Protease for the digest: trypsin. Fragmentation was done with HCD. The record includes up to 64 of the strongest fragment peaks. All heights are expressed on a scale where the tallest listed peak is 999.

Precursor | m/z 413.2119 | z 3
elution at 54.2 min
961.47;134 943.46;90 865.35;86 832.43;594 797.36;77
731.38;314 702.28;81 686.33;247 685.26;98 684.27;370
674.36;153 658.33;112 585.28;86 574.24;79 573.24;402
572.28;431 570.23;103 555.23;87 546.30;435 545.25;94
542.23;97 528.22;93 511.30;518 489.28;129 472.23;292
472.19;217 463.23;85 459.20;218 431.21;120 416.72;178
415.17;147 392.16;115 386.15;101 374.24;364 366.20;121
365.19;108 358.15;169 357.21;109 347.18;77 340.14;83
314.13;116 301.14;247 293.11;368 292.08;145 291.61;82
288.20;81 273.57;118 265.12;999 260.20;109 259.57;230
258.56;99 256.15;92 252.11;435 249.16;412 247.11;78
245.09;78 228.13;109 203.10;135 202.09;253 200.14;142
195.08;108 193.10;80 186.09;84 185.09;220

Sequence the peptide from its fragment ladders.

Precursor at m/z 413.2119 and 3+, hence neutral mass 1236.614 Da.

y-ion series, C-terminus onward, starting at 19.018 (water plus a proton):
y2 260.20: +241.18 = a gap that fits K + L/I (order open)
y3 374.24: +114.04 = N
y4 511.30: +137.06 = H
y5 674.36: +163.06 = Y
y6 731.38: +57.02 = G
y7 832.43: +101.05 = T
y8 961.47: +129.04 = E
Last y -> MH+ (whole peptide): 276.15 = a gap that fits L/I + Y (order open)

So far the sequence reads {276.15}ETGYHN{241.18}, with masses in place of the unread parts.

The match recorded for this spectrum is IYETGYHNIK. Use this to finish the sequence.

Gap 276.15 -> IY (276.147)
Gap 241.18 -> IK (241.179)
The whole peptide comes to 1236.614 Da, against 1236.614 measured.

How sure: very strong, 99%
Marked peaks:
| m/z | ion |
|---|---|
| 249.16 | a2 |
| 256.15 | y4^2 |
| 260.20 | y2 |
| 357.21 | y3-NH3 |
| 358.15 | int. GYH |
| 365.19 | int. HNI |
| 366.20 | y6^2 |
| 374.24 | y3 |
| 415.17 | int. YHN |
| 416.72 | y7^2 |
| 459.20 | int. TGYH |
| 472.19 | int. GYHN |
| 472.23 | y8-H2O^2 |
| 511.30 | y4 |
| 674.36 | y5 |
| 731.38 | y6 |
| 832.43 | y7 |
| 943.46 | y8-H2O |
| 961.47 | y8 |